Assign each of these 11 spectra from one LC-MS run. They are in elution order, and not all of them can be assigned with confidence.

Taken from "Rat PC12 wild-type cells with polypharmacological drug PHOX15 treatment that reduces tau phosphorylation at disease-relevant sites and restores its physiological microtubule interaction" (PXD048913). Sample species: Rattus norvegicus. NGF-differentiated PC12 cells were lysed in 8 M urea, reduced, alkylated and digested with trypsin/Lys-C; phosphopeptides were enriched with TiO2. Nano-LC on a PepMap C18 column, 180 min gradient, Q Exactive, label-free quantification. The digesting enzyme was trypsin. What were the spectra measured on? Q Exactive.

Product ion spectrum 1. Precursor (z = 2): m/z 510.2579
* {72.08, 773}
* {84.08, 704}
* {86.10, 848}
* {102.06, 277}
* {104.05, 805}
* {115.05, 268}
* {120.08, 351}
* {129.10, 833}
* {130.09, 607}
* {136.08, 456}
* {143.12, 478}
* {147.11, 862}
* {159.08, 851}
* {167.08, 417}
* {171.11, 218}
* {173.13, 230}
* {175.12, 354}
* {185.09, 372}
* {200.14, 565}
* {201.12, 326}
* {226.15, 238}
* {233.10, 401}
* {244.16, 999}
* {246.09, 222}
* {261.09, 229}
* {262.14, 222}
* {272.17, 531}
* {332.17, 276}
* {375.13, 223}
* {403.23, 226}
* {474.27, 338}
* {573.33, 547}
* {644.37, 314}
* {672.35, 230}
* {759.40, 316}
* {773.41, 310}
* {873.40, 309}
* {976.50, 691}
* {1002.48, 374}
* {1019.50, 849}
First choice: [Carbamyl]-RPWFAGDK, probability 30%; else something else, probability 70%
Neutral mass: 1018.501 Da
Fragment ions: 84.08 [immonium K-NH3]; 120.08 [immonium F]; 129.10 [y1-H2O]; 130.09 [y1-NH3]; 147.11 [y1]; 262.14 [y2]; 873.40 [b7]; 1019.50 [parent]

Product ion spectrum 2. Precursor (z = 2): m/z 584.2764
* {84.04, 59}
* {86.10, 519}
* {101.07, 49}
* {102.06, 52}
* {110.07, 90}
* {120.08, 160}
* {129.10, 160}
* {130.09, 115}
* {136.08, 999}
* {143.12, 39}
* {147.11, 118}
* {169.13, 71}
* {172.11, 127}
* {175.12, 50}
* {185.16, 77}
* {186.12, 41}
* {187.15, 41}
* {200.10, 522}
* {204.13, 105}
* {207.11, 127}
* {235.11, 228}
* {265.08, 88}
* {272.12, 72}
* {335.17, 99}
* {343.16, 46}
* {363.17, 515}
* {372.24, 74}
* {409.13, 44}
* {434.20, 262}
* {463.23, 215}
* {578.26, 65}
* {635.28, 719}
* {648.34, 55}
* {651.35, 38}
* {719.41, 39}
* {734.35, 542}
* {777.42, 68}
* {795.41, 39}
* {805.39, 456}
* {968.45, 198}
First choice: [Carbamyl]-GVYAVGDVC[Carbamidomethyl]GK, probability 90%
PTMs: carbamylation on the N-terminus and carbamidomethylation on C9 | Neutral mass: 1166.538 Da
Fragment ions: 129.10 [y1-H2O]; 130.09 [y1-NH3]; 136.08 [immonium Y]; 147.11 [y1]; 172.11 [a2]; 186.12 [y2-H2O]; 200.10 [b2]; 204.13 [y2]; 207.11 [internal YA-CO]; 235.11 [internal YA]; 272.12 [internal VGD]; 335.17 [a3]; 343.16 [internal AVGD]; 363.17 [b3]; 434.20 [b4]; 463.23 [y4]; 578.26 [y5]; 635.28 [y6]; 734.35 [y7]; 805.39 [y8]; 968.45 [y9]

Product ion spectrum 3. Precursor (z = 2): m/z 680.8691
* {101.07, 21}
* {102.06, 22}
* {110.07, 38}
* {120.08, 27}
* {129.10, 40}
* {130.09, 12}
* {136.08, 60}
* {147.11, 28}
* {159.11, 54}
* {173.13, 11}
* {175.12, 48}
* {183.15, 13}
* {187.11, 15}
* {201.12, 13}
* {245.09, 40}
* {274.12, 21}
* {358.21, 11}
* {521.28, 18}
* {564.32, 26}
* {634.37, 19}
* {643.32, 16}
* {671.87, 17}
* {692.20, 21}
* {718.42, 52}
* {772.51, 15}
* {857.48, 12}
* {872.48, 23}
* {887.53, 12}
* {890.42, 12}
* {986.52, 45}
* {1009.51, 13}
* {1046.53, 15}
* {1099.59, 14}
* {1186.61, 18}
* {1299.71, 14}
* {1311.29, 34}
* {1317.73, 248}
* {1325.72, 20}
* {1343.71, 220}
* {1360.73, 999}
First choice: [Carbamyl]-SGGIERPFVLSR, probability 35%; else something else, probability 65%
Neutral mass: 1359.724 Da
Fragment ions: 102.06 [immonium E]; 120.08 [immonium F]; 175.12 [y1]; 245.09 [b3]; 358.21 [y3-NH3]; 643.32 [b6]; 671.87 [parent-H2O++]; 718.42 [y6]; 857.48 [y7-NH3]; 986.52 [b9]; 1099.59 [b10]; 1186.61 [b11]; 1360.73 [parent]

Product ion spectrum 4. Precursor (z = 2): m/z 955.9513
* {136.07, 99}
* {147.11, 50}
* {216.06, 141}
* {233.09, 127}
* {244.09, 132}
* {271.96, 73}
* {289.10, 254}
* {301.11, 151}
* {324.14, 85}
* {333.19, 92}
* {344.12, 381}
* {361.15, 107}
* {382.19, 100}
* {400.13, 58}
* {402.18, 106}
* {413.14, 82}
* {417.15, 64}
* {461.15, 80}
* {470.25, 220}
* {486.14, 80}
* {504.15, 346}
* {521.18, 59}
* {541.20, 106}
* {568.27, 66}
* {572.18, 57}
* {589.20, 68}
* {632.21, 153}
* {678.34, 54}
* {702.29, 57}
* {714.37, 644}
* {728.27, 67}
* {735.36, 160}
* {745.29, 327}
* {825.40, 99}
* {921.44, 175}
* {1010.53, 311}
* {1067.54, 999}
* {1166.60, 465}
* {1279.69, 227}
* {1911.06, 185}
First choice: [Carbamyl]-GDQC[Carbamidomethyl]QLVGPAQPFHWK, probability 90%
PTMs: carbamylation on the N-terminus and carbamidomethylation on C4 | Neutral mass: 1909.888 Da
Fragment ions: 147.11 [y1]; 216.06 [b2]; 244.09 [internal DQ]; 289.10 [internal QC[Carbamidomethyl]]; 324.14 [internal HW]; 333.19 [y2]; 344.12 [b3]; 382.19 [internal PFH]; 402.18 [internal C[Carbamidomethyl]QL]; 417.15 [internal QC[Carbamidomethyl]Q]; 470.25 [y3]; 486.14 [b4-H2O]; 504.15 [b4]; 568.27 [internal PFHW]; 632.21 [b5]; 678.34 [internal PAQPFH]; 714.37 [y5]; 728.27 [b6-NH3]; 745.29 [b6]; 825.40 [y6-NH3]; 1010.53 [y8]; 1067.54 [y9]; 1166.60 [y10]; 1279.69 [y11]

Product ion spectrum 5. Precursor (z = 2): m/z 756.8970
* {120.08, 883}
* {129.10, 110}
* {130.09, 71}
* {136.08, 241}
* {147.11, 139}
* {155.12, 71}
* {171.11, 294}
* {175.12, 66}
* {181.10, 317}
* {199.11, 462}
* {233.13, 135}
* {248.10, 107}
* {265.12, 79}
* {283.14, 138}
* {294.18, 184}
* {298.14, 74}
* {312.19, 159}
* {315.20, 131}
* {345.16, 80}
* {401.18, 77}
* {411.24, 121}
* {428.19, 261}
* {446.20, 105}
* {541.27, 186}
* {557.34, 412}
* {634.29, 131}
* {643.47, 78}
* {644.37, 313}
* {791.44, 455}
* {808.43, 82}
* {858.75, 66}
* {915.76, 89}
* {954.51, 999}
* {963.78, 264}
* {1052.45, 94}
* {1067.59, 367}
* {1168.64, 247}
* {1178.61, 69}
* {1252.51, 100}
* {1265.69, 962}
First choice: [Carbamyl]-GFPTIYFSPANKK, probability 85%; else something else, probability 15%
PTMs: carbamylation on the N-terminus | Neutral mass: 1511.779 Da
Fragment ions: 120.08 [immonium F]; 129.10 [y1-H2O]; 130.09 [y1-NH3]; 136.08 [immonium Y]; 147.11 [y1]; 171.11 [internal PT-CO]; 181.10 [internal PT-H2O]; 199.11 [internal PT]; 248.10 [b2]; 283.14 [internal PAN]; 294.18 [internal PTI-H2O]; 312.19 [internal PTI]; 345.16 [b3]; 411.24 [internal PANK]; 428.19 [b4-H2O]; 446.20 [b4]; 541.27 [b5-H2O]; 557.34 [y5]; 644.37 [y6]; 791.44 [y7]; 954.51 [y8]; 1067.59 [y9]; 1168.64 [y10]; 1265.69 [y11]

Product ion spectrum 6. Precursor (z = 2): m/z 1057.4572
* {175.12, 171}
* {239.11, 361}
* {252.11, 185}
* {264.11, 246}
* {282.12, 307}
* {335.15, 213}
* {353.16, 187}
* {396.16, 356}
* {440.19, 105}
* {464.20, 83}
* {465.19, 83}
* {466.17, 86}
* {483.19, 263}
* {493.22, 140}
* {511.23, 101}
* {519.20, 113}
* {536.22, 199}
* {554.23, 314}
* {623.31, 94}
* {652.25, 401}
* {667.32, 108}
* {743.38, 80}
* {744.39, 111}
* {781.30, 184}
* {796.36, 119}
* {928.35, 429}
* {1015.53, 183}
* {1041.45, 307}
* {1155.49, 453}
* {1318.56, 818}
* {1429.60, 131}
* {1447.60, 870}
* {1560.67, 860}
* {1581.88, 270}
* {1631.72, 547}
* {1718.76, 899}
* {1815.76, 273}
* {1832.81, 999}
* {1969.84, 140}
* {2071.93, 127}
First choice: [Carbamyl]-THNSALEYNIFEGMEC[Carbamidomethyl]R, probability 90%
PTMs: carbamylation on the N-terminus and carbamidomethylation on C16 | Neutral mass: 2112.900 Da
Fragment ions: 175.12 [y1]; 252.11 [internal HN]; 264.11 [b2-H2O]; 282.12 [b2]; 335.15 [y2]; 396.16 [b3]; 464.20 [y3]; 465.19 [b4-H2O]; 466.17 [b4-NH3]; 483.19 [b4]; 536.22 [b5-H2O]; 554.23 [b5]; 652.25 [y5]; 667.32 [b6]; 781.30 [y6]; 796.36 [b7]; 928.35 [y7]; 1041.45 [y8]; 1155.49 [y9]; 1318.56 [y10]; 1429.60 [y11-H2O]; 1447.60 [y11]; 1560.67 [y12]; 1631.72 [y13]; 1718.76 [y14]; 1815.76 [y15-NH3]; 1832.81 [y15]; 1969.84 [y16]

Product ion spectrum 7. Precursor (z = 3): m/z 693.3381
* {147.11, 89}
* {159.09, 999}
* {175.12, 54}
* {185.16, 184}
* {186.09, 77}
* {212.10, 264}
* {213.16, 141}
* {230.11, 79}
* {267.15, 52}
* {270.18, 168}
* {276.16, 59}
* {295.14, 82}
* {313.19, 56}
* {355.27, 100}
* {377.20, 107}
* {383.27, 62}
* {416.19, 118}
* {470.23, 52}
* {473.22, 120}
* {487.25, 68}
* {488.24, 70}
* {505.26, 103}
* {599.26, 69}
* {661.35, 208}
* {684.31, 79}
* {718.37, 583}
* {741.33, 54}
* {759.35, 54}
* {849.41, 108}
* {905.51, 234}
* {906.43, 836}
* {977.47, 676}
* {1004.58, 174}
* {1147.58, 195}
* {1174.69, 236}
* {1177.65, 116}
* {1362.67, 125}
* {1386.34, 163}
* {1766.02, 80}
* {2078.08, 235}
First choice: [Carbamyl]-SVWGGSVGSAGLAGMGGVQTEK, probability 85%; else something else, probability 15%
PTMs: carbamylation on the N-terminus | Neutral mass: 2076.992 Da
Fragment ions: 147.11 [y1]; 159.09 [immonium W]; 212.10 [b2-H2O]; 230.11 [b2]; 276.16 [y2]; 377.20 [y3]; 416.19 [b3]; 473.22 [b4]; 487.25 [y4-H2O]; 488.24 [y4-NH3]; 505.26 [y4]; 599.26 [b6-H2O]; 661.35 [y6]; 718.37 [y7]; 849.41 [y8]; 906.43 [y9]; 977.47 [y10]; 1147.58 [y12]; 1362.67 [y15]

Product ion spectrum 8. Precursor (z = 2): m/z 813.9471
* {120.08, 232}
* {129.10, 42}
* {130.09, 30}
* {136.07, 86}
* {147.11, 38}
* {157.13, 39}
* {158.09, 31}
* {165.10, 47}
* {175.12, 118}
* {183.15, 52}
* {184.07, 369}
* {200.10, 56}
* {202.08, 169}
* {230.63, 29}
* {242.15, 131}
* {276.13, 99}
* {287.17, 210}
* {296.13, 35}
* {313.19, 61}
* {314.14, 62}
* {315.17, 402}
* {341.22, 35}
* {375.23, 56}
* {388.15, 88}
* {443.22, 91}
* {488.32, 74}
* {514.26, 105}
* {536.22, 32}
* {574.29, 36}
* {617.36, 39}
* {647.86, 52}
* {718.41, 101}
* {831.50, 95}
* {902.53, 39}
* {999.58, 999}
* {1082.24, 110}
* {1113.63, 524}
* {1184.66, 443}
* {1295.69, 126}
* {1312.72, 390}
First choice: [Carbamyl]-SAIQANPALTELSLR, probability 90%
PTMs: carbamylation on the N-terminus | Neutral mass: 1625.880 Da
Fragment ions: 158.09 [y1-NH3]; 175.12 [y1]; 184.07 [b2-H2O]; 200.10 [internal QA]; 202.08 [b2]; 242.15 [internal IQ]; 287.17 [a3]; 313.19 [internal AIQ]; 314.14 [internal QAN]; 315.17 [b3]; 375.23 [y3]; 443.22 [b4]; 488.32 [y4]; 514.26 [b5]; 617.36 [y5]; 647.86 [y12-H2O++]; 718.41 [y6]; 831.50 [y7]; 902.53 [y8]; 999.58 [y9]; 1113.63 [y10]; 1184.66 [y11]; 1295.69 [y12-NH3]; 1312.72 [y12]

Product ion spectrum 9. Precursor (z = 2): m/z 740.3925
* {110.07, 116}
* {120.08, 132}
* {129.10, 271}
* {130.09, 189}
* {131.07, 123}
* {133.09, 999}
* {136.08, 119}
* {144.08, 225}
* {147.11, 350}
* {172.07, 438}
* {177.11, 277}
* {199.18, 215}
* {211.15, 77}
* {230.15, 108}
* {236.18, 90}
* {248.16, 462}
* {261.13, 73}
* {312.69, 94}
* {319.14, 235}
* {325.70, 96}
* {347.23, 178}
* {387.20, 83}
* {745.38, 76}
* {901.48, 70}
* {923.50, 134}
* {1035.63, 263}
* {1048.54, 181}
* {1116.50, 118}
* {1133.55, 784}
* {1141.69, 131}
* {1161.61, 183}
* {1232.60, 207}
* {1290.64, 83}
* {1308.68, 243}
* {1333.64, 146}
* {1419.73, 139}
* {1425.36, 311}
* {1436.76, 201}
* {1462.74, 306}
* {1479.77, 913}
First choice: [Carbamyl]-QFLFRPWDVTK, probability 90%
PTMs: carbamylation on the N-terminus | Neutral mass: 1478.770 Da
Fragment ions: 120.08 [immonium F]; 129.10 [y1-H2O]; 130.09 [y1-NH3]; 144.08 [a1]; 147.11 [y1]; 172.07 [b1]; 230.15 [y2-H2O]; 248.16 [y2]; 319.14 [b2]; 347.23 [y3]; 745.38 [y6]; 901.48 [y7]; 1048.54 [y8]; 1116.50 [b8-NH3]; 1133.55 [b8]; 1232.60 [b9]; 1479.77 [parent]

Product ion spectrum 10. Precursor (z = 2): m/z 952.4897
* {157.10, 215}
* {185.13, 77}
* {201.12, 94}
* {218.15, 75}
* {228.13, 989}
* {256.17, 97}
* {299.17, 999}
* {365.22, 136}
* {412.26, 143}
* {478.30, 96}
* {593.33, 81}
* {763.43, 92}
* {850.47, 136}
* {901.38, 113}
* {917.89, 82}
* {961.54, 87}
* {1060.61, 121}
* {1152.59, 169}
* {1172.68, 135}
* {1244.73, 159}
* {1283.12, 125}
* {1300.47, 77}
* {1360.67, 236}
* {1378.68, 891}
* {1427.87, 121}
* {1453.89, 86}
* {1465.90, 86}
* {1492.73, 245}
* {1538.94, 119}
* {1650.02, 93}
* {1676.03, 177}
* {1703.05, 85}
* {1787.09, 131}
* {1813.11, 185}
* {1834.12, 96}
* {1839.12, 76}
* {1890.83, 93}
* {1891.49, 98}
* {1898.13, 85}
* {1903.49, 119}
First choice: [Carbamyl]-LAALNPESNTSGLDIFAK, probability 90%
PTMs: carbamylation on the N-terminus | Neutral mass: 1902.965 Da
Fragment ions: 157.10 [b1]; 185.13 [internal AL]; 201.12 [y2-NH3]; 218.15 [y2]; 228.13 [b2]; 256.17 [internal AAL]; 299.17 [b3]; 365.22 [y3]; 412.26 [b4]; 478.30 [y4]; 593.33 [y5]; 763.43 [y7]; 850.47 [y8]; 1152.59 [y11]; 1360.67 [y13-H2O]; 1378.68 [y13]; 1492.73 [y14]

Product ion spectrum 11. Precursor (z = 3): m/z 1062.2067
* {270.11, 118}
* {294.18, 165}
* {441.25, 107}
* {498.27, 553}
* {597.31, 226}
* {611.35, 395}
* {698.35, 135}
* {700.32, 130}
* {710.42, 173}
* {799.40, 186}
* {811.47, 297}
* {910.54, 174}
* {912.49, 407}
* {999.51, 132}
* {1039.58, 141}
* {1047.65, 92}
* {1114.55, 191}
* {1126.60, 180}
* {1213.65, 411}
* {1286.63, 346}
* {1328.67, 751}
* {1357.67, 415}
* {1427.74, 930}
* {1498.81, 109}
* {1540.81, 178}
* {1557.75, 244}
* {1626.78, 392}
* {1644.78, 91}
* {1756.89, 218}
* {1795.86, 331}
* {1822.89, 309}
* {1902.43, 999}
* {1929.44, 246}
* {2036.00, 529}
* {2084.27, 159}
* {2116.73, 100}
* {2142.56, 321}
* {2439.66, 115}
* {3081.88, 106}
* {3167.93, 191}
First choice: [Carbamyl]-RTGPAATTLSDTAAAESLVDSSEVTVIGFFK, probability 50%; else something else, probability 50%
Neutral mass: 3183.598 Da
Fragment ions: 294.18 [y2]; 441.25 [y3]; 498.27 [y4]; 597.31 [b6]; 611.35 [y5]; 698.35 [b7]; 710.42 [y6]; 799.40 [b8]; 811.47 [y7]; 910.54 [y8]; 912.49 [b9]; 999.51 [b10]; 1039.58 [y9]; 1114.55 [b11]; 1126.60 [y10]; 1213.65 [y11]; 1286.63 [b13]; 1328.67 [y12]; 1357.67 [b14]; 1427.74 [y13]; 1540.81 [y14]; 1557.75 [b16]; 1626.78 [b17-H2O]; 1644.78 [b17]; 1756.89 [y16]